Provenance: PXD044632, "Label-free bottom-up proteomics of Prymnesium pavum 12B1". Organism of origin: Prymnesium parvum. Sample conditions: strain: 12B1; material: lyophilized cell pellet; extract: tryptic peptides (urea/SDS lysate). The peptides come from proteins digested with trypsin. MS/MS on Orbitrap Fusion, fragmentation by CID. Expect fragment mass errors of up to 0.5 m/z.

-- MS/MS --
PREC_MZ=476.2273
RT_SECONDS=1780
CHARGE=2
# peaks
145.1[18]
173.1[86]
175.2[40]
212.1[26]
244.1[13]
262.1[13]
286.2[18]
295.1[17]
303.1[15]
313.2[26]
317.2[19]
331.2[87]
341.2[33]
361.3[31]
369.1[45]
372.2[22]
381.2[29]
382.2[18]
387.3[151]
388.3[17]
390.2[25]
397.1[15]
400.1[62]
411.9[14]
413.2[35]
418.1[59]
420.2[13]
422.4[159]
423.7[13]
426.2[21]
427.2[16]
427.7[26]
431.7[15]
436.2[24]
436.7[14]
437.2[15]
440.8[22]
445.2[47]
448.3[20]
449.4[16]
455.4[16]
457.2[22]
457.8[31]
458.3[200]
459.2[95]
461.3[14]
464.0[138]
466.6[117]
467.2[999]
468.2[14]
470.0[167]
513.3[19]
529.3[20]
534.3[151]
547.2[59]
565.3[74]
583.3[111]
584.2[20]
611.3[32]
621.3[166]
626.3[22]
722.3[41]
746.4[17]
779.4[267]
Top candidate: ATGTSFPDR
ID confidence: 0.99
PTMs: none | Theoretical neutral mass: 950.4458 Da | Protein: AAA+ ATPase domain-containing protein (AB1Y20_006266, A0AB34J1D8) | Organism: Prymnesium parvum | Observed mass: 950.440 Da | Residues the ladder does not order: P7-D8
Peak assignments:
467.2  precursor-H2O^2+
779.4  y7
621.3  y5
534.3  y4
387.3  y3
331.2  b4
173.1  b2
565.3  b6
400.1  b5-H2O
418.1  b5
547.2  b6-H2O
722.3  y6
175.2  y1
313.2  b4-H2O
212.1  b3-H2O
440.8  y8^2+
388.3  y3 M+1